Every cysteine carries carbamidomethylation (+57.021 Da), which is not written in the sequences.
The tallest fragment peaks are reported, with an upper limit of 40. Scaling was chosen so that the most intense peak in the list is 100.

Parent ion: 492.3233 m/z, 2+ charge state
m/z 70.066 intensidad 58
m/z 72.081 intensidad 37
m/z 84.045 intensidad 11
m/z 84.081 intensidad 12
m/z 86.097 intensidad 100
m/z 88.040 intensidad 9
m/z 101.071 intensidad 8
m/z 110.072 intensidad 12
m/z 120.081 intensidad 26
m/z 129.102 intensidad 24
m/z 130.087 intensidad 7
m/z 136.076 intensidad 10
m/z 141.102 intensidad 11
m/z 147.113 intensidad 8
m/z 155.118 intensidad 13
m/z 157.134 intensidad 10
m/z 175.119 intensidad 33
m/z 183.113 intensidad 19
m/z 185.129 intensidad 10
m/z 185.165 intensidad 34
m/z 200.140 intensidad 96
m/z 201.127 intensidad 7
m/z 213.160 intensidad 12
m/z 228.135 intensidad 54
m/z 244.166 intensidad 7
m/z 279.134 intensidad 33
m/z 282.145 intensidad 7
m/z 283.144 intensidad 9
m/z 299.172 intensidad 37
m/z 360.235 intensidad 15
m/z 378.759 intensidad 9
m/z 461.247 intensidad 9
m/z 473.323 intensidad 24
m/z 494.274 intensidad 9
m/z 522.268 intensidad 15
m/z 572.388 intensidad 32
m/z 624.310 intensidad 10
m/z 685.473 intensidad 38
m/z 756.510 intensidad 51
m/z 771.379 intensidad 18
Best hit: NLALVIGKR (99%)
Mods: none | Chemical formula: C44H82N14O11 | Precursor error: +3.3 ppm | Explained intensity: 65% | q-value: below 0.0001 | Taxon: Streptomyces peucetius | Order not fixed by the main ion series: N1-L2, G7-K8
Ions assigned: 175.119 = y1; 360.235 = y3; 473.323 = y4; 572.388 = y5; 685.473 = y6; 756.510 = y7; 378.759 = y7++; 228.135 = b2; 299.172 = b3; 282.145 = b3-NH3; 200.140 = a2; 157.134 = internal LA-CO; 185.129 = internal LA; 185.165 = internal LV-CO; 213.160 = internal LV; 72.081 = immonium V; 84.081 = immonium K-NH3; 86.097 = immonium L/I

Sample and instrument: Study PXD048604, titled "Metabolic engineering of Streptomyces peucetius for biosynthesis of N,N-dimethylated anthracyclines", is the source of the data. Source species: Streptomyces peucetius subsp. caesius. Protease for the digest: trypsin. How were the spectra acquired? On Q Exactive HF, using HCD.